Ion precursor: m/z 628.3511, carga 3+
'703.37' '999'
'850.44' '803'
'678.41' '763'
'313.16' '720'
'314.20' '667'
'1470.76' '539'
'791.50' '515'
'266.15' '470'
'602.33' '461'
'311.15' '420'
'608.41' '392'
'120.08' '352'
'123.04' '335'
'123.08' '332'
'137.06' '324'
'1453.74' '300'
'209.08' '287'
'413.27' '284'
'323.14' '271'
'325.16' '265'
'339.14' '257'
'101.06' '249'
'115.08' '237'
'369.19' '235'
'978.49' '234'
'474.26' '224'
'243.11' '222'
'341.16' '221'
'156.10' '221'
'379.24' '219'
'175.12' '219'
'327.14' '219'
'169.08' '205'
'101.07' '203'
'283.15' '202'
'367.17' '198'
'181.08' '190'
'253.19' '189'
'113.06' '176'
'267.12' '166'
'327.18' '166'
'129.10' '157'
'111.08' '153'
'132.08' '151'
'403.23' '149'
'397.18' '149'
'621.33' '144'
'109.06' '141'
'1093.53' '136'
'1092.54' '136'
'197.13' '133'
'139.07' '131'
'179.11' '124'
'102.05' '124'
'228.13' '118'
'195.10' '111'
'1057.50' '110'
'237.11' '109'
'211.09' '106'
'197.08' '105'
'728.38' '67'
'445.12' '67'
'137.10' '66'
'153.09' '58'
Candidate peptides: {"LK(lac)VPPAINQFTQALDR": "moderate, 75%", "something else": "very weak, 25%"}
Observed mass: 1882.031 Da
Ion assignments:
  101.07 Q immonium
  120.08 F immonium
  175.12 y(1)
  266.15 int. PPA
  314.20 b(2)
  403.23 y(3)
  413.27 b(3)
  474.26 y(4)
  602.33 y(5)
  621.33 int. PPAINQ
  678.41 b(6)
  703.37 y(6)
  791.50 b(7)
  850.44 y(7)
  978.49 y(8)
  1092.54 y(9)
  1453.74 y(13)-NH3
  1470.76 y(13)

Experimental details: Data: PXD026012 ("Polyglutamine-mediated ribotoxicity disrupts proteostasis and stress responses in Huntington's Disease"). The study covers Homo sapiens and Mus musculus. Recorded for this sample: method: HCD, Orbitrap MS/MS peak list (MaxQuant). Digestion enzyme: trypsin. Fragment m/z values are singly charged equivalents where a charge could be assigned, and as recorded otherwise.